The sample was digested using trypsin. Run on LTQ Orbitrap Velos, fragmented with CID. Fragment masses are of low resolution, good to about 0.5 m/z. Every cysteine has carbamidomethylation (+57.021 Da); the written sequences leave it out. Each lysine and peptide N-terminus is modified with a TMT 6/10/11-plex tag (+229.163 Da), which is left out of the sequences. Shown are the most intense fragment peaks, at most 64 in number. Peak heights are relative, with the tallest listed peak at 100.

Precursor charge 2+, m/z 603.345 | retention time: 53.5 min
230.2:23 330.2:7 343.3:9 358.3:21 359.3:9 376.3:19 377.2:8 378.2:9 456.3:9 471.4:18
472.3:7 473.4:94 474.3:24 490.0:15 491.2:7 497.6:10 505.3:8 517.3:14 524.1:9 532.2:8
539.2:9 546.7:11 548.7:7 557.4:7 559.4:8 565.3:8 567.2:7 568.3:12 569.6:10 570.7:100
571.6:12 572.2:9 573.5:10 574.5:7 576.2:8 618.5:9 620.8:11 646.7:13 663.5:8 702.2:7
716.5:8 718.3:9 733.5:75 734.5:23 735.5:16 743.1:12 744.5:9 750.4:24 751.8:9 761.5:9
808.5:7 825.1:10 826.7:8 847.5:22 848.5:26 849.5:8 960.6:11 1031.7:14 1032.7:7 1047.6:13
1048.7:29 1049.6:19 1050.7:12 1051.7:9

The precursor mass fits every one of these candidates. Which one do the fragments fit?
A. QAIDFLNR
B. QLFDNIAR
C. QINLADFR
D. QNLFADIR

Choice B, QLFDNIAR.

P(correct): 99%
Peaks accounted for: 330.2 a1; 358.3 b1; 456.3 y4-NH3; 471.4 b2; 472.3 b2 isotope; 473.4 y4; 474.3 y4 isotope; 618.5 b3; 716.5 b4-NH3; 733.5 b4; 734.5 b4 isotope; 735.5 y6; 847.5 b5; 848.5 y7; 849.5 y7 isotope; 960.6 b6; 1031.7 b7; 1032.7 b7 isotope